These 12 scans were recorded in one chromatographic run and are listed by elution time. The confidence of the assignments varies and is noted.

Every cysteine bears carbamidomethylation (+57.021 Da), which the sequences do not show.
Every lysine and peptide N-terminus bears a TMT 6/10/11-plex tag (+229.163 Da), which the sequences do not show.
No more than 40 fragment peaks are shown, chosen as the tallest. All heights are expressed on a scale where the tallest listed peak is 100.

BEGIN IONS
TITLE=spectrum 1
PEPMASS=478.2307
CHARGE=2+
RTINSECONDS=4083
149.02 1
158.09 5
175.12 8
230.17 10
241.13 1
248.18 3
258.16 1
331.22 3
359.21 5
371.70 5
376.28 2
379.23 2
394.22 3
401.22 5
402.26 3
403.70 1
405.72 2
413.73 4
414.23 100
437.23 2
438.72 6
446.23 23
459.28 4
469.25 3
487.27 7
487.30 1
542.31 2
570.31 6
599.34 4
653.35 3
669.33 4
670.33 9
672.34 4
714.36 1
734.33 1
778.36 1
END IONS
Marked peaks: no ion series assigned
Candidate sequences: not identified

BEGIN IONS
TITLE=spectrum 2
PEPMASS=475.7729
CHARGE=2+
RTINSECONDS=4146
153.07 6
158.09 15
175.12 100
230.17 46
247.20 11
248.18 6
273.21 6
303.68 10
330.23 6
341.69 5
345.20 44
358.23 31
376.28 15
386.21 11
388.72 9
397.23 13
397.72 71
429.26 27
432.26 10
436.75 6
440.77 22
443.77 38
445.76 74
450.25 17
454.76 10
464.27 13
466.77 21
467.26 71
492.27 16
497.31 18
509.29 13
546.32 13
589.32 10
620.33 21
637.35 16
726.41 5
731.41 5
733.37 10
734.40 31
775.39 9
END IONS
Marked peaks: no ion series assigned
Candidate sequences: no reliable match

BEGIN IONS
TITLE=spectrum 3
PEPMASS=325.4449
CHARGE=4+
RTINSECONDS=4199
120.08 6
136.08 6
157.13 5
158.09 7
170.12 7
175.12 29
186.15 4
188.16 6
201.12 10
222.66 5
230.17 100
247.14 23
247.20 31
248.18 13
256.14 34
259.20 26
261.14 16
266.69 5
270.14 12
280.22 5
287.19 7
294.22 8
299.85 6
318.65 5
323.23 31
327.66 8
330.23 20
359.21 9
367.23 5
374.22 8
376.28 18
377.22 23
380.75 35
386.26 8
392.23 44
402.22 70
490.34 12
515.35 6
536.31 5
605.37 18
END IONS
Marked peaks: y_1+ = 376.28 | y_2++ = 266.69 | y_4++ = 380.75 | y_5+++ = 299.85 | b_2+ = 402.22 | b_3++ = 270.14 | y_2-NH3+ = 515.35 | b_3-H2O++ = 261.14 | a_2+ = 374.22 | cleaved tag = 230.17
Candidate sequences:
1) DGHVERK 0.60

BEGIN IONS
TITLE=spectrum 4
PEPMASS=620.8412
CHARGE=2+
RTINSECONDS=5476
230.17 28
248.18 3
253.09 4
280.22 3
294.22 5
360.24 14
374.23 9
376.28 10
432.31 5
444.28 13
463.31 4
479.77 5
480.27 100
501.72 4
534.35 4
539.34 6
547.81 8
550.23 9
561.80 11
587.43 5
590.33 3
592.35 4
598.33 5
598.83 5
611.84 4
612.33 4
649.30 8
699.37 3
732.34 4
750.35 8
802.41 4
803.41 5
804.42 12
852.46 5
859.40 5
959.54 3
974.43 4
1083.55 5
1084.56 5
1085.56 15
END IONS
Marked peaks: no ion series assigned
Candidate sequences: unidentified

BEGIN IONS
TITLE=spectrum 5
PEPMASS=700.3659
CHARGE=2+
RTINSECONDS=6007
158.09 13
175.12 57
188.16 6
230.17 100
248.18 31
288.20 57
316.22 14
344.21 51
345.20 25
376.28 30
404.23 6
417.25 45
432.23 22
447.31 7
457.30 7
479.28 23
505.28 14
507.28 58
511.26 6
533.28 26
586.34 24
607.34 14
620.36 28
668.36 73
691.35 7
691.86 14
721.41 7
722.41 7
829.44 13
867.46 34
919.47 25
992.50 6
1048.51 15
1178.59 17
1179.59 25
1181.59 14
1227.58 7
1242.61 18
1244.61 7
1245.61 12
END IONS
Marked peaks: y_1+ = 376.28 | y_2+ = 447.31 | y_3+ = 607.34 | y_5+ = 867.46 | b_1+ = 345.20 | b_2+ = 432.23 | b_3+ = 533.28 | a_2+ = 404.23 | a_3+ = 505.28 | precursor-NH3++ = 691.86 | cleaved tag = 230.17
Candidate sequences:
1) DSTPYCAK 0.85
Precursor mass error: -3.3 ppm
Share of listed intensity explained: 30%
Cleavages seen: 6 of 7
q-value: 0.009
Species: Homo sapiens
Order not fixed by the main ion series: P4-Y5

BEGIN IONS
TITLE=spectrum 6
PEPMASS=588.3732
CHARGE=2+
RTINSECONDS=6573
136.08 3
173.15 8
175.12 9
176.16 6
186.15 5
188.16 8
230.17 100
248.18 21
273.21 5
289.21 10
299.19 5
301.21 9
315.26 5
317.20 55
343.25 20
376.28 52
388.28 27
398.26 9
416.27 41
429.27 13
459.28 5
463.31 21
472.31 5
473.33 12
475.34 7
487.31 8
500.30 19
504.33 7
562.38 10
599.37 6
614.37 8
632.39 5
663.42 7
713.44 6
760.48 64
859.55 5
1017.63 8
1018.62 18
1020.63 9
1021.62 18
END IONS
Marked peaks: y_1+ = 376.28 | y_2+ = 463.31 | y_3+ = 562.38 | y_4+ = 663.42 | y_5+ = 760.48 | y_6+ = 859.55 | b_1+ = 317.20 | b_2+ = 416.27 | b_4+ = 614.37 | b_5+ = 713.44 | b_2-H2O+ = 398.26 | a_1+ = 289.21 | a_2+ = 388.28 | cleaved tag = 230.17
Candidate sequences:
1) SVPTVSK 0.95
Precursor mass error: -0.7 ppm
Share of listed intensity explained: 63%
Cleavages seen: 6 of 6
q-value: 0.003
Species: Homo sapiens
Order not fixed by the main ion series: none

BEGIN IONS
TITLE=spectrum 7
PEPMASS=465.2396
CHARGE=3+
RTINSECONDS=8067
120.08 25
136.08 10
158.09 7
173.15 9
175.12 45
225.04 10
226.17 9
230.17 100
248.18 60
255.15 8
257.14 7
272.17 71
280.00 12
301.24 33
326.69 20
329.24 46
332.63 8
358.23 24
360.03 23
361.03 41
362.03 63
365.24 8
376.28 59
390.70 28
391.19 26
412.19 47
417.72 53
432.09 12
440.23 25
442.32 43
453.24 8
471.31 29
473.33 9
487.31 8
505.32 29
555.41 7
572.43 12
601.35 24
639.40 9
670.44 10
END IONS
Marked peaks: no ion series assigned
Candidate sequences: no reliable match

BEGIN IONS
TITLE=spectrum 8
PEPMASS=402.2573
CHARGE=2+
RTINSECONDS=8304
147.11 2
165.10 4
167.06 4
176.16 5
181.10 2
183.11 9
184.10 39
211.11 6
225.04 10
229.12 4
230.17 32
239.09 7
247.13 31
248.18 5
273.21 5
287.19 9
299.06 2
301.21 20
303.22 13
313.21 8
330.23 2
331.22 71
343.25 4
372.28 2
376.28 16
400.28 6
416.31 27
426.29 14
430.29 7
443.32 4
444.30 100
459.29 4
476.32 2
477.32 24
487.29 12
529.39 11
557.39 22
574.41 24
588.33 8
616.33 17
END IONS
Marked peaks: no ion series assigned
Candidate sequences: unidentified

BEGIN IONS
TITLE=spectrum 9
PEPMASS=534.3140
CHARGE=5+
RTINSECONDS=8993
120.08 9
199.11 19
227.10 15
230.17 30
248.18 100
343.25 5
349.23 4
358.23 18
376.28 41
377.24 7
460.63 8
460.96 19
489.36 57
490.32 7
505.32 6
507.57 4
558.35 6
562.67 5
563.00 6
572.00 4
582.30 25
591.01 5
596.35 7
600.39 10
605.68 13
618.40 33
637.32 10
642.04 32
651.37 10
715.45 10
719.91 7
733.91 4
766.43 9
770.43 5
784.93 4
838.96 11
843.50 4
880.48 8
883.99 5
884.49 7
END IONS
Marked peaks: no ion series assigned
Candidate sequences: none found

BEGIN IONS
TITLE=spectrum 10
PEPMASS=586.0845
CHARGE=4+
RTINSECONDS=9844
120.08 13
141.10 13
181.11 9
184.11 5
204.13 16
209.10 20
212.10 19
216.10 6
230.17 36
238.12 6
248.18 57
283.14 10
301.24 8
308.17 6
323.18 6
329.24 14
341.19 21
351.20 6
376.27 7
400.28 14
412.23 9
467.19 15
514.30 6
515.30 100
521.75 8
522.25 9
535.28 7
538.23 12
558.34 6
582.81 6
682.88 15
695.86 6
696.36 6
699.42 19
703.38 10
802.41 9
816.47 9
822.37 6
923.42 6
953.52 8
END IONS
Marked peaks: no ion series assigned
Candidate sequences: unknown

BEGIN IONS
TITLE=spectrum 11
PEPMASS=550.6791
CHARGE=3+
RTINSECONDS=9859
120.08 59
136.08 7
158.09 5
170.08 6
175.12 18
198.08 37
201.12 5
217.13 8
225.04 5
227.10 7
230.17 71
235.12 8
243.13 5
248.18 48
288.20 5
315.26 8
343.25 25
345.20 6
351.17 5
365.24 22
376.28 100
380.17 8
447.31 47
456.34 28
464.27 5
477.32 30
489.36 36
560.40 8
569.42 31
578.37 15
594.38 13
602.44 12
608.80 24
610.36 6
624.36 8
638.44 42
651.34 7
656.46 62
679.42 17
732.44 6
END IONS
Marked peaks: y_1+ = 376.28 | y_2+ = 477.32 | y_3+ = 578.37 | y_4+ = 679.42 | b_1+ = 343.25 | b_2+ = 456.34 | b_3+ = 569.42 | b_4+ = 656.46 | y_5-H2O+ = 732.44 | b_4-H2O+ = 638.44 | a_1+ = 315.26 | internal-LS = 201.12 | imm F = 120.08 | cleaved tag = 230.17
Candidate sequences:
1) IILSPFATTTK 0.98
Precursor mass error: -0.9 ppm
Share of listed intensity explained: 58%
Cleavages seen: 8 of 10
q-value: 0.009
Species: Homo sapiens
Order not fixed by the main ion series: P5-A7

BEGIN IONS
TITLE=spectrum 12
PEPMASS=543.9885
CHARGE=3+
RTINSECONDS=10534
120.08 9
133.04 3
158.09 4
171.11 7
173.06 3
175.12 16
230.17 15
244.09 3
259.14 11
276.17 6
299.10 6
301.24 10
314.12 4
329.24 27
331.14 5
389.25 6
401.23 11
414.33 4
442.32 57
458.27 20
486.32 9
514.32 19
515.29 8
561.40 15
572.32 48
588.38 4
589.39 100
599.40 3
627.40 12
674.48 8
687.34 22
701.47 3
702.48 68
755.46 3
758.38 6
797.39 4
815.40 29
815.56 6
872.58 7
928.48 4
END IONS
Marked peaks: no ion series assigned
Candidate sequences: no peptide assigned

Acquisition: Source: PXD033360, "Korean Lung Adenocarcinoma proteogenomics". Sample source (organism): Homo sapiens. Sample conditions: material: lung tissue; clinical group: never-smoker lung adenocarcinoma without EGFR or ALK alteration; extract: tryptic peptides, high-pH reversed-phase fraction, global proteome; fraction: 10. Cleaved with trypsin. Instrument = Q Exactive; fragmentation = HCD.